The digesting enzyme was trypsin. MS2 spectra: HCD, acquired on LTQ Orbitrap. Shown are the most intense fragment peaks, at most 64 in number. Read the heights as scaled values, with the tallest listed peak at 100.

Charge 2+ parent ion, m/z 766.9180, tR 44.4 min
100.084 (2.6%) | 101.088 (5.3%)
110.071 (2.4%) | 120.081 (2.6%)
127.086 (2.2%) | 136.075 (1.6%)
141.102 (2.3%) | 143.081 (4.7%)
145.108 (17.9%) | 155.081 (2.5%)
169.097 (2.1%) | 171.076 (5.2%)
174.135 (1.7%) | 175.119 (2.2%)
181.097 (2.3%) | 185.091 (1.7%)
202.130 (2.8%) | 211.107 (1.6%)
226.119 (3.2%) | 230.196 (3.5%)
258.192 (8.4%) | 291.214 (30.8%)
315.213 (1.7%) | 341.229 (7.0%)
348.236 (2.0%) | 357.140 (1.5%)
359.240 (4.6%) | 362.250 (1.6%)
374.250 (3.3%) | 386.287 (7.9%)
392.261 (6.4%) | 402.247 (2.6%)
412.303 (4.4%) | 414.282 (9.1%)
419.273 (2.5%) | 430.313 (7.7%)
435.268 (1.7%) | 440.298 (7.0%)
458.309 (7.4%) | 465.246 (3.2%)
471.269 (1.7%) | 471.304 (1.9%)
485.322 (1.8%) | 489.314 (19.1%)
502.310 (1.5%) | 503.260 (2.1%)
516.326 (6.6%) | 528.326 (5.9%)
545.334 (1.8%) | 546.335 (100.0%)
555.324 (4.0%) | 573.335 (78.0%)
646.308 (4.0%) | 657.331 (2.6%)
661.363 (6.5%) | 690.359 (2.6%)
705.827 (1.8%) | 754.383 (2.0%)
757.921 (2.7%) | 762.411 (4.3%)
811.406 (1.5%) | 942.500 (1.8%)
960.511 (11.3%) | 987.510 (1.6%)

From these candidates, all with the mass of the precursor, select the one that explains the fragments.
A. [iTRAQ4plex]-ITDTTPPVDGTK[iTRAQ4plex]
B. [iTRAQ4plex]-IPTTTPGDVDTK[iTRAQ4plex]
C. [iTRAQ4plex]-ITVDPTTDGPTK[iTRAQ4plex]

[iTRAQ4plex]-ITVDPTTDGPTK[iTRAQ4plex], listed as C. The number of matched b and y ions is 4 for A, 3 for B and 12 for C.

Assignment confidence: high
Ion assignments:
127.086 → int GP-CO
145.108 → whole tag
155.081 → int GP
230.196 → a1
258.192 → b1
291.214 → y1
341.229 → b2-H2O
359.240 → b2
374.250 → y2-H2O
392.261 → y2
430.313 → a3
440.298 → b3-H2O
458.309 → b3
471.304 → y3-H2O
489.314 → y3
528.326 → y4-H2O
546.335 → y4
555.324 → b4-H2O
573.335 → b4
661.363 → y5
757.921 → parent-H2O^2
762.411 → y6
942.500 → y8-H2O
960.511 → y8
987.510 → b8